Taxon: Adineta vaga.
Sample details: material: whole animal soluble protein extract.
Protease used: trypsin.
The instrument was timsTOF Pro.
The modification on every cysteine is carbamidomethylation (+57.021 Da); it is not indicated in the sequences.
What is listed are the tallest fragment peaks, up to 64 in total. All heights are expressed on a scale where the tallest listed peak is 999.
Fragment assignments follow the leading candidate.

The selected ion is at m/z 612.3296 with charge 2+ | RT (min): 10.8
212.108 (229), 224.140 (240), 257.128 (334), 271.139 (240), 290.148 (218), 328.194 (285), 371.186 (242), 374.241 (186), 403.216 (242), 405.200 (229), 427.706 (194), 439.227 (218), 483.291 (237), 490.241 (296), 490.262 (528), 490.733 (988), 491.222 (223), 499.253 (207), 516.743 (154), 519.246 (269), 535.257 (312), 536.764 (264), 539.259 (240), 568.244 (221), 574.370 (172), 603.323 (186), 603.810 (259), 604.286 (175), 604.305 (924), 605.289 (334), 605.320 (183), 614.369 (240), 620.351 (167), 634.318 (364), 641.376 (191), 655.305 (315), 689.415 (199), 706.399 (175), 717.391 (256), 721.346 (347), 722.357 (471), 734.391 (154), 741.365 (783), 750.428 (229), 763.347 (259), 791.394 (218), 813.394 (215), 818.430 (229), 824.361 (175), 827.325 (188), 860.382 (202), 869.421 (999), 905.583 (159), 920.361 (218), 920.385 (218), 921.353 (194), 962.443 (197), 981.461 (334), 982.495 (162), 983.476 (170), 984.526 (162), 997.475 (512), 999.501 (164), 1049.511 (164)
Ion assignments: 290.148 [y2 +DR]; 490.262 [y4 +SI]; 604.305 [y5 +N]; 741.365 [y6 +H]; 371.186 [y6^2]; 869.421 [y7 +Q]; 997.475 [y8 +Q]; 499.253 [y8^2]; 483.291 [b4]; 620.351 [b5 +H]; 734.391 [b6 +N]; 490.241 [y8-18^2]; 490.733 [y8-17^2]; 706.399 [a6]; 603.323 [parent-18^2]; 603.810 [parent-17^2]
Best candidate: LLQQHNSIDR
How sure: 99%
Chemical formula: C51H86N18O17
Calculated monoisotopic mass: 1222.6418 Da
Precursor mass error: +2.3 ppm
Matched intensity: 38%
Bonds covered: 6 of 9
Order taken from the database: S7-I8, D9-R10